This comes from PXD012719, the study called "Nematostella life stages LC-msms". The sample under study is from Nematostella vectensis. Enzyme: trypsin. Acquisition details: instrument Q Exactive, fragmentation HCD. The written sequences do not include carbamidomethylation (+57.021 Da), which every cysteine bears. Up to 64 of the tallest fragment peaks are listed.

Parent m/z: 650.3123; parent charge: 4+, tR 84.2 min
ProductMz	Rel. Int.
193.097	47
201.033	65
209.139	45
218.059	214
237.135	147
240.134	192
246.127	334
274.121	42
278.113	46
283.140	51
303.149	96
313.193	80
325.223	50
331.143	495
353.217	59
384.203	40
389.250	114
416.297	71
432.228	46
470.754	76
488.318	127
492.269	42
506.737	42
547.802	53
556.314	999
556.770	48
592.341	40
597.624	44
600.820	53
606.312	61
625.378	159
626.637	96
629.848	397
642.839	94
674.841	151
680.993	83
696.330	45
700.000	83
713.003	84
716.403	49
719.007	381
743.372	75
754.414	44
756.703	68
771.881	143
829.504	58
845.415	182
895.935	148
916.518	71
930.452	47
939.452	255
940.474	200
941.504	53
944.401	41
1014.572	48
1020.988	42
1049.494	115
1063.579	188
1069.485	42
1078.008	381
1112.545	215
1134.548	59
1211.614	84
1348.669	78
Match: IGCIGGYSTFGHHVGDWEHVTIR
Match confidence: 0.99
Competing matches: none close
Modified residues: only the fixed ones; Mass error: -1.3 ppm; Intensity explained: 60%; Protein's organism: Nematostella vectensis
Fragment ions: 389.25 is y3, 488.32 is y4, 625.38 is y5, 313.19 is y5++, 754.41 is y6, 470.75 is y7++, 1112.55 is y9, 1211.61 is y10, 606.31 is y10++, 1348.67 is y11, 674.84 is y11++, 743.37 is y12++, 771.88 is y13++, 845.42 is y14++, 895.94 is y15++, 597.62 is y15+++, 939.45 is y16++, 626.64 is y16+++, 1020.99 is y17++, 680.99 is y17+++, 1049.49 is y18++, 700.00 is y18+++, 1078.01 is y19++, 719.01 is y19+++, 1134.55 is y20++, 756.70 is y20+++, 331.14 is b3, 930.45 is y16-H2O++, 1069.49 is y19-NH3++, 303.15 is a3, 209.14 is internal HV-CO, 218.06 is internal GC, 237.14 is internal HV, 246.13 is internal CI-CO, 274.12 is internal CI, 278.11 is internal GGY